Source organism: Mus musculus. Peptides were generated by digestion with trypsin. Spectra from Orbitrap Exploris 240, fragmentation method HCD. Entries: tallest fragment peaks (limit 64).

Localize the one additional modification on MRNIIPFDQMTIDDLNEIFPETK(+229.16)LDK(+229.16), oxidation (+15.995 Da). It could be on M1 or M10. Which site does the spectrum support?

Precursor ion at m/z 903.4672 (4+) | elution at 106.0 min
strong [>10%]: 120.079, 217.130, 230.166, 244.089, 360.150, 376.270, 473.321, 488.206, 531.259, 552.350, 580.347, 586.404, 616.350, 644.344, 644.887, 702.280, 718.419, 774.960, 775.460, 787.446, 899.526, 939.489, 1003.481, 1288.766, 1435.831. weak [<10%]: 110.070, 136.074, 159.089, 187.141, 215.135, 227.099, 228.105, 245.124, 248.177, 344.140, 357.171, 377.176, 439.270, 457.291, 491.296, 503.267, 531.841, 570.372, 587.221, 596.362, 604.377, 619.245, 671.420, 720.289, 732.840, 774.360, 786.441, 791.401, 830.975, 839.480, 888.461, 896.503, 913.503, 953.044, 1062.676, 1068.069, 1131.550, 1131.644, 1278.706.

Fits M1, not M10: b4 at 531.259, b5 at 644.344 and b8 at 1003.481. It is on M1, making the peptide M(+15.99)RNIIPFDQMTIDDLNEIFPETK(+229.16)LDK(+229.16).

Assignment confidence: very strong
Peak identities: 120.079 is imm. F, 187.141 is TI-CO internal, 215.135 is TI internal, 217.130 is PF-CO internal, 227.099 is PE internal, 230.166 is intact tag, 244.089 is DQ internal, 245.124 is PF internal, 344.140 is IDD internal, 357.171 is LNE internal, 360.150 is PFD internal, 376.270 is y1, 488.206 is PFDQ internal, 491.296 is y2, 503.267 is a4, 531.259 is b4, 531.841 is y5++, 580.347 is b5-CH4SO, 596.362 is y6++, 604.377 is y3, 616.350 is a5, 619.245 is PFDQM internal, 644.344 is b5, 644.887 is y7++, 718.419 is y8++, 720.289 is PFDQMT internal, 774.960 is y9++, 775.460 is y9++ iso1, 830.975 is y10-NH3++, 839.480 is y10++, 888.461 is b7, 896.503 is y11++, 913.503 is PETK(+229.16)LD internal, 939.489 is b8-CH4SO, 953.044 is y12++, 1003.481 is b8, 1062.676 is y5, 1068.069 is y14++, 1131.550 is b9, 1288.766 is y7, 1435.831 is y8